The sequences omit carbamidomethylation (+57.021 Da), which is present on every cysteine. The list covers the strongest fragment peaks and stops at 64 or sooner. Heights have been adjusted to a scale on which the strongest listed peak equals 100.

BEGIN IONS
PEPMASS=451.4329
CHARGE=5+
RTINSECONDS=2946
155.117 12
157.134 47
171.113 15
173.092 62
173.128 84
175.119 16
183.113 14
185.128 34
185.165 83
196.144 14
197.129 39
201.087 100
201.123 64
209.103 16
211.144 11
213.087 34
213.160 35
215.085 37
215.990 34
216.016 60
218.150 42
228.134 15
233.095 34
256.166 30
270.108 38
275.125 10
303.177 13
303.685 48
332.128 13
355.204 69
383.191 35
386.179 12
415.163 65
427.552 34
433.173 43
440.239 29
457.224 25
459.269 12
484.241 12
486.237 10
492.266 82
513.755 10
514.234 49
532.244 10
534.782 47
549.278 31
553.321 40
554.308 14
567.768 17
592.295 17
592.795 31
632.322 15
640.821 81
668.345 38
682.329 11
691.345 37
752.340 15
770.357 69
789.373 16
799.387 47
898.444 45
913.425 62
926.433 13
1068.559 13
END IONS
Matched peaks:
218.15	y2+ +AK
355.20	y3+ +H
492.27	y4+ +H
770.36	y6+ +YD
898.44	y7+ +K
1068.56	y9+ +GL
534.78	y9++
592.30	y10++ +D
640.82	y11++ +P
427.55	y11+++
691.35	y12++ +T
201.09	b2+ +AE
332.13	b3+ +M
433.17	b4+ +T
532.24	b5+ +V
201.12	y2-NH3+
752.34	y6-H2O+
415.16	b4-H2O+
514.23	b5-H2O+
173.09	a2+
171.11	int(GL)
185.17	int(IV-CO)
209.10	int(HA)
213.09	int(PD)
213.16	int(IV)
215.09	int(MT-H2O)
228.13	int(VQ)
233.10	int(MT)
270.11	int(PDG)
275.13	int(HH)
383.19	int(PDGL)
Sequence: AEMTVQIVTPDGLKYDHHAK (prob. 0.99)
Monoisotopic mass: 2252.1260 Da
Precursor error: +1.0 ppm
Matched intensity: 59%
Bonds covered: 13 of 19
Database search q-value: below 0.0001
Organism: Streptococcus mutans
Residues whose order the peaks leave open: A1-E2, Q6-V8, G12-L13, Y15-D16, A19-K20

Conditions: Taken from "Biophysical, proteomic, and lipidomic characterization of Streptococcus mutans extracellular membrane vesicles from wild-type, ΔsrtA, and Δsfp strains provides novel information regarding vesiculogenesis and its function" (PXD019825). Species: Streptococcus mutans serotype C. The sample: material: cytoplasmic membrane; medium: Terleckyj defined medium; genotype: wild type. Protease for the digest: trypsin. Tandem mass spectra were obtained on Q Exactive HF.